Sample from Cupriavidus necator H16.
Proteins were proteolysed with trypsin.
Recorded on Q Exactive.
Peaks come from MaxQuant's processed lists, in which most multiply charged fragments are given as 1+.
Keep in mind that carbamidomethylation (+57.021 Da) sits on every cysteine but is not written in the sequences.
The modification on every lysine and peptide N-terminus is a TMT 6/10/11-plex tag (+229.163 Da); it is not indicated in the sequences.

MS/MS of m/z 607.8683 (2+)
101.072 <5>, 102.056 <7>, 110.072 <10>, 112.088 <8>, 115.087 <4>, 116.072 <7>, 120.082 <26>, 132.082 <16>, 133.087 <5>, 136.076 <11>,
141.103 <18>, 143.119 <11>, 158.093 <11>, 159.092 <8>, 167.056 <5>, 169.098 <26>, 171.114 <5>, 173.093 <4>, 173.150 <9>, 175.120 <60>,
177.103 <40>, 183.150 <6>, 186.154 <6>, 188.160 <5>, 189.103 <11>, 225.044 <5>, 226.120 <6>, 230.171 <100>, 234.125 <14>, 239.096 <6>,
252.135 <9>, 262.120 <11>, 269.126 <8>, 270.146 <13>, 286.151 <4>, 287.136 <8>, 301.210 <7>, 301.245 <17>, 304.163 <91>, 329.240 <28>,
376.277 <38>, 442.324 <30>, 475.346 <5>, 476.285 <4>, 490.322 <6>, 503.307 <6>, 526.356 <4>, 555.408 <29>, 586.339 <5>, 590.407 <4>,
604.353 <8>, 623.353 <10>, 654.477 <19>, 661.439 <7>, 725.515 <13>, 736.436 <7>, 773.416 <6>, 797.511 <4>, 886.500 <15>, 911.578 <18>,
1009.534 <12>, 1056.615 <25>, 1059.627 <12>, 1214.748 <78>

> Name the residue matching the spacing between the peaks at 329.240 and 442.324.
Spacing 113.084 -> leucine or isoleucine (L/I), residue mass 113.084.

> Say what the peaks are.
y1 +R at 175.120; y2 +E at 304.163; y7 at 773.416; y8 +L at 886.500; b1 +V at 329.240; b2 +L at 442.324; b3 +L at 555.408; b4 +V at 654.477; b5 +A at 725.515; b7 +AD at 911.578; y1-NH3 at 158.093; y2-H2O at 286.151; y2-NH3 at 287.136; a1 at 301.245; immonium E at 102.056; immonium R-NH3 at 112.088; whole tag at 230.171

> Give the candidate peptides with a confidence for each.
VLLVAADER, probability 99%

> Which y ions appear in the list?
y1, y2, y7 and y8.